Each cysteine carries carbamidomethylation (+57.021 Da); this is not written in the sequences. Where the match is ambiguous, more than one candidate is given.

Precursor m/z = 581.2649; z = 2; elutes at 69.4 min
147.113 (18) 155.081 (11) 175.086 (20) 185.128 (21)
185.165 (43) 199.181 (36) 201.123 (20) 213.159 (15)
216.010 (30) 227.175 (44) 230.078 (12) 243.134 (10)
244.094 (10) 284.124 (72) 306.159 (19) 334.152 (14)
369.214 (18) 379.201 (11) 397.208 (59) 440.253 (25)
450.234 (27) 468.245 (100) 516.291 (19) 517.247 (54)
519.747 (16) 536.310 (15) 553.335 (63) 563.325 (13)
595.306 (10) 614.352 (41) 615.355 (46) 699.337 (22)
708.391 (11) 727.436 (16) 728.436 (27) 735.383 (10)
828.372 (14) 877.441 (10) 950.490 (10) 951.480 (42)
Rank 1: FWEVISDEH - uncertain, 40%
Measured neutral mass: 1160.515 Da
Peak labels:
147.113 (18)(?) 155.081 (11)(?) 175.086 (20)(?) 185.128 (21)(?)
185.165 (43)(?) 199.181 (36)(?) 201.123 (20)(?) 213.159 (15)(?)
216.010 (30)(?) 227.175 (44)(?) 230.078 (12)(?) 243.134 (10)(?)
244.094 (10)(y4^2+) 284.124 (72)(?) 306.159 (19)(a2) 334.152 (14)(b2)
369.214 (18)(?) 379.201 (11)(?) 397.208 (59)(?) 440.253 (25)(?)
450.234 (27)(?) 468.245 (100)(?) 516.291 (19)(?) 517.247 (54)(?)
519.747 (16)(?) 536.310 (15)(?) 553.335 (63)(?) 563.325 (13)(?)
595.306 (10)(?) 614.352 (41)(?) 615.355 (46)(?) 699.337 (22)(y6)
708.391 (11)(?) 727.436 (16)(?) 728.436 (27)(?) 735.383 (10)(?)
828.372 (14)(y7) 877.441 (10)(?) 950.490 (10)(?) 951.480 (42)(?)

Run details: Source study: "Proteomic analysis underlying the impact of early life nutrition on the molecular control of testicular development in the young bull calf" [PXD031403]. Taxon: Bos taurus. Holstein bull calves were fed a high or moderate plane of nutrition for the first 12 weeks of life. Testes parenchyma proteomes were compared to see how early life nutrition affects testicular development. Recorded for this sample: material: testes parenchyma. Proteolysis was carried out with trypsin. MS instrument: Q Exactive | fragmentation: HCD.